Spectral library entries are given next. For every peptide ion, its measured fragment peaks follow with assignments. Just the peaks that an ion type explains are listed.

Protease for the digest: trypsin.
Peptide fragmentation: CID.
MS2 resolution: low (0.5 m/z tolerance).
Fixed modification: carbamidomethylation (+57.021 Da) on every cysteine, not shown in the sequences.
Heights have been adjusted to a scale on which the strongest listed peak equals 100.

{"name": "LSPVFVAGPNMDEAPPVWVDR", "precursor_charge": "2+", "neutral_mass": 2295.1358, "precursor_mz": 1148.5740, "peak_list": [[575.24,27,"y4"],[643.29,16,"b6"],[771.35,23,"y6 or b8"],[868.46,100,"y7 or b9"],[939.41,17,"y8"],[950.63,17,"y17^2"],[1048.62,60,"y19^2"],[1428.65,60,"y12"],[1429.59,17,"y12 13C"],[1508.70,15,"b15-NH3"],[1525.67,62,"y13"],[1526.64,20,"y13 13C"],[1582.72,88,"y14"],[1583.73,29,"y14 13C"],[1653.68,56,"y15"],[1654.59,31,"y15 13C"]]}
Confidence: almost certain